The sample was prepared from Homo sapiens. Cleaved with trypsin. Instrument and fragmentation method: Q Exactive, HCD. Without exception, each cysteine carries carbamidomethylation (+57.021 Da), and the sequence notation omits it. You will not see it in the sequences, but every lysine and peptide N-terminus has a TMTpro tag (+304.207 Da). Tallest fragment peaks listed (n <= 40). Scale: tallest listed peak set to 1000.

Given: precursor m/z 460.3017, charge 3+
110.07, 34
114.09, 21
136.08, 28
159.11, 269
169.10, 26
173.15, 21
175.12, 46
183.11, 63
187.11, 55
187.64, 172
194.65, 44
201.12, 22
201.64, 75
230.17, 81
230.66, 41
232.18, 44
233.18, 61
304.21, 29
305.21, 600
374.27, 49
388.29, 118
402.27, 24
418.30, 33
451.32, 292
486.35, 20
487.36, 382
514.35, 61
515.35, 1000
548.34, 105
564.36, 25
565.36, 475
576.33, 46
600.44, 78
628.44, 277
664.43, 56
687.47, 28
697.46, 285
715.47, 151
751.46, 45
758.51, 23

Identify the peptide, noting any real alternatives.
PLLSVNK
How sure: near certain, 99%

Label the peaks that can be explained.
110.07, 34 ?
114.09, 21 ?
136.08, 28 ?
159.11, 269 SV-CO internal
169.10, 26 SV-H2O internal
173.15, 21 ?
175.12, 46 ?
183.11, 63 LS-H2O internal
187.11, 55 SV internal
187.64, 172 ?
194.65, 44 ?
201.12, 22 LS internal
201.64, 75 ?
230.17, 81 ?
230.66, 41 ?
232.18, 44 ?
233.18, 61 ?
304.21, 29 ?
305.21, 600 cleaved tag
374.27, 49 a1
388.29, 118 ?
402.27, 24 b1
418.30, 33 ?
451.32, 292 y1
486.35, 20 ?
487.36, 382 a2
514.35, 61 ?
515.35, 1000 b2
548.34, 105 y2-NH3
564.36, 25 ?
565.36, 475 y2
576.33, 46 ?
600.44, 78 a3
628.44, 277 b3
664.43, 56 y3
687.47, 28 a4
697.46, 285 b4-H2O
715.47, 151 b4
751.46, 45 y4
758.51, 23 ?

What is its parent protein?
Ataxin-2-like protein (ATXN2L, Q8WWM7), residues 671 to 677.

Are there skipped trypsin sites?
Zero missed sites.

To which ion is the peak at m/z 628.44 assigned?
m/z 628.44 is due to b3, that is, the first 3 residues (PLL), charge 1+.